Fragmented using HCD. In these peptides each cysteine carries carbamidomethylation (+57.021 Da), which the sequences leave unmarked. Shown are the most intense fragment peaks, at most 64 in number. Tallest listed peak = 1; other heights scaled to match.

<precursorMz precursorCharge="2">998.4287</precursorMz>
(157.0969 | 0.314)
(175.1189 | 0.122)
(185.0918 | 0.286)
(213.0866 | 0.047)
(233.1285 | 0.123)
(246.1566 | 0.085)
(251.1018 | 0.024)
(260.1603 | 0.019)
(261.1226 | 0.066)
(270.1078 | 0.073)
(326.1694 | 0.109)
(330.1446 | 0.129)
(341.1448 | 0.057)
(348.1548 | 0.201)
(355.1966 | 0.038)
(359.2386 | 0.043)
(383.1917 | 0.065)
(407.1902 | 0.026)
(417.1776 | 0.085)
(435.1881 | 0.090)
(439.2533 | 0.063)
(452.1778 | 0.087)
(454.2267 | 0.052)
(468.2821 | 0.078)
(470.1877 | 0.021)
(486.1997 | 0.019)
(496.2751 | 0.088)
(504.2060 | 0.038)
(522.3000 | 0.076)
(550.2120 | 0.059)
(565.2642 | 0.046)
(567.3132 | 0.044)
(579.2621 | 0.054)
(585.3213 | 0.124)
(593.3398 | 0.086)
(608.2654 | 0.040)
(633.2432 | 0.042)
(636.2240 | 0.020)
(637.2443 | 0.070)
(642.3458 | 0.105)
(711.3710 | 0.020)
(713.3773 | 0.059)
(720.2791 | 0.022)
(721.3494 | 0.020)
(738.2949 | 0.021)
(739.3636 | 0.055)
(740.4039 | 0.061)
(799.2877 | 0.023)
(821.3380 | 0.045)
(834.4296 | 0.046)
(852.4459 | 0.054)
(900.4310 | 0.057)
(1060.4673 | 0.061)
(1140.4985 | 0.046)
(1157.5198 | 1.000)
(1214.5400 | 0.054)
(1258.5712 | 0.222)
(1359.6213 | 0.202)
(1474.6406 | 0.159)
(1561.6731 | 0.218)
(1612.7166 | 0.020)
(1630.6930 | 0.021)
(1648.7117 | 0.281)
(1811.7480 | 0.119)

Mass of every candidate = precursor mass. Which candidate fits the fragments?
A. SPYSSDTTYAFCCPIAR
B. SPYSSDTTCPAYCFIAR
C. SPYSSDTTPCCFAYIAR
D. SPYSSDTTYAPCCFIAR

The answer is C. Matched fragment ions of the b and y series: 16 for A, 17 for B, 21 for C and 16 for D.

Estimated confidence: 0.99
Annotated peaks:
- y(1), 175.1189
- y(2), 246.1566
- y(3), 359.2386
- y(4), 522.3000
- y(5), 593.3398
- y(6), 740.4039
- y(7), 900.4310
- y(8), 1060.4673
- y(9), 1157.5198
- y(9)++, 579.2621
- y(10), 1258.5712
- y(11), 1359.6213
- y(12), 1474.6406
- y(13), 1561.6731
- y(14), 1648.7117
- y(15), 1811.7480
- b(2), 185.0918
- b(3), 348.1548
- b(4), 435.1881
- b(6), 637.2443
- b(7), 738.2949
- y(9)-NH3, 1140.4985
- y(14)-H2O, 1630.6930
- b(3)-H2O, 330.1446
- b(4)-H2O, 417.1776
- b(5)-H2O, 504.2060
- b(7)-H2O, 720.2791
- b(8)-H2O, 821.3380
- a(2), 157.0969
- a(4), 407.1902
- internal PY-CO, 233.1285
- internal YS, 251.1018
- internal PY, 261.1226
- internal PYSSD, 550.2120
- internal PCCFA, 636.2240
- internal PCCFAY, 799.2877